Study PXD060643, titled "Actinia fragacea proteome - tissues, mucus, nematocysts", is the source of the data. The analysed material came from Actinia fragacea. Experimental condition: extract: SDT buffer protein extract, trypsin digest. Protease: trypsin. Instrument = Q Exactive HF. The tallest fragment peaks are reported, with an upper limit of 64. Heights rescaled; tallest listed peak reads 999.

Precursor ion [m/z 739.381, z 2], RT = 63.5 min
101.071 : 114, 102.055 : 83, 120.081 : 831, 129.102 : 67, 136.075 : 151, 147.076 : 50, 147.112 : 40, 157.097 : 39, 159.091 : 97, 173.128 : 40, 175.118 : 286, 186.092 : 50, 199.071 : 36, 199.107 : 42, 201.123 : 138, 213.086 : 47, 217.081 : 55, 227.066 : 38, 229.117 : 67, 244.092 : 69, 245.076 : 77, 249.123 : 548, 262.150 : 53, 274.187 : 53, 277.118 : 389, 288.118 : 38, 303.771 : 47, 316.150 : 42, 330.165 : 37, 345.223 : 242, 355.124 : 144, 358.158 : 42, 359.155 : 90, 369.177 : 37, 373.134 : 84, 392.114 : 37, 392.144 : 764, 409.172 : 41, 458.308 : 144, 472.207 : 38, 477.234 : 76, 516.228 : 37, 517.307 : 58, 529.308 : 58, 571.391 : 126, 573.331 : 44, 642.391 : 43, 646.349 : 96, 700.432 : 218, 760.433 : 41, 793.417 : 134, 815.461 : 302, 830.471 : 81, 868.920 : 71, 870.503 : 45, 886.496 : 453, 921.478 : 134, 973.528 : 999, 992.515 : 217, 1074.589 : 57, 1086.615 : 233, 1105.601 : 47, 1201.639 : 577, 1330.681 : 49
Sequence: FEDLSADEILAVR (99%)
Modifications: none
Share of listed intensity explained: 72%
Source protein: Amine oxidase (LOC116308551, A0A6P8J5B0)
Location: 86-98
Precursor neutral mass: 1476.747 Da
Stretches of unproven order: none
Peak assignments: [(973.528, "y9"), (120.081, "immonium F"), (392.144, "b3"), (1201.639, "y11"), (249.123, "a2"), (886.496, "y8"), (277.118, "b2"), (815.461, "y7"), (175.118, "y1"), (345.223, "y3"), (1086.615, "y10"), (700.432, "y6"), (458.308, "y4"), (201.123, "internal LS"), (571.391, "y5"), (102.055, "immonium E"), (245.076, "internal ED"), (229.117, "internal DL"), (217.081, "internal ED-CO"), (274.187, "y2"), (1330.681, "y12"), (358.158, "internal EDL"), (316.150, "internal DLS"), (173.128, "internal LS-CO"), (227.066, "internal ED-H2O")]